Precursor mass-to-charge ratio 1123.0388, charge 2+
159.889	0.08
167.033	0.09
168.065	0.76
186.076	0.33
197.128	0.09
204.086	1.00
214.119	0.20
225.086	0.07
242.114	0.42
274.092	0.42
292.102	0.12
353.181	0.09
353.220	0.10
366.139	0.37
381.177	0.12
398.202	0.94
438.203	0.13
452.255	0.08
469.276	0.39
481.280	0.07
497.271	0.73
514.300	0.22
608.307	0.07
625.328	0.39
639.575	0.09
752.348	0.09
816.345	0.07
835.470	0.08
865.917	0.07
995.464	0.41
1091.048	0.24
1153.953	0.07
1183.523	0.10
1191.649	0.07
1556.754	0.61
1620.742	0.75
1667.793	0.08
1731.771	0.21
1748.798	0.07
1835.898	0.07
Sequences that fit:
1) [Carbamidomethyl]-SPVGVQPILNEHTFC[Carbamidomethyl]AGM[Oxidation]SK	35%
Measured neutral mass: 2244.063 Da
Matched peaks:
381.177,y3
438.203,y4
816.345,y7
1620.742,y14
1748.798,y15
242.114,b2
398.202,b4
497.271,b5
625.328,b6
835.470,b8
1191.649,b11
1556.754,y14-CH4SO
1731.771,y15-NH3
865.917,y15-H2O 2+
608.307,b6-NH3
214.119,a2
469.276,a5
197.128,int. PV
353.220,int. PVGV
481.280,int. PVGVQ

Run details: Sample source (organism): Homo sapiens. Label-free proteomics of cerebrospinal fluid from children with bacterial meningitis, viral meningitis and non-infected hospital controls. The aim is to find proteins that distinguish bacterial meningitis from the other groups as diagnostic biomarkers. Conditions of this sample: material: cerebrospinal fluid. Enzyme: trypsin. Acquired on Q Exactive. The peak lists were processed by MaxQuant, which moves fragments of known charge to their 1+ m/z.